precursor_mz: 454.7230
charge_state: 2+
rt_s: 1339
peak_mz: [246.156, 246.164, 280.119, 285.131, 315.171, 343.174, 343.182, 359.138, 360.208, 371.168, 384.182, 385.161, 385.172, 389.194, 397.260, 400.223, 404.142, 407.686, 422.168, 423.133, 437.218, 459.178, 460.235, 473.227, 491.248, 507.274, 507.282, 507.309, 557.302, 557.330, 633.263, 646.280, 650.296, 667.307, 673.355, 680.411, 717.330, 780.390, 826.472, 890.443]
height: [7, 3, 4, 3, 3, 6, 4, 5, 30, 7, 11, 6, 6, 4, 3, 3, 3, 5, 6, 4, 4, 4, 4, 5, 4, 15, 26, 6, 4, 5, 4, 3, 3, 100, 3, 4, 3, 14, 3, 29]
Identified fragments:
- y2+ +AR, 246.156
- y4+ +FN, 507.274
- y5+ +C(cam), 667.307
- y6+ +L, 780.390
- y3-NH3+, 343.174
- b3-NH3+, 385.161
Best match: QLC(cam)FNAR (95%)
Elemental formula: C38H61N13O11S
Error: -2.2 ppm
Cleavages seen: 4 of 6
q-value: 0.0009
Neutral mass: 907.431 Da
Stretches of unproven order: F4-N5, A6-R7

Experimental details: Species sampled: Arabidopsis thaliana. The sample: material: seedlings; time: 10 days; extract: anti-GFP immunoprecipitation. The digest was prepared with trypsin. Acquisition details: instrument timsTOF Pro, fragmentation CID.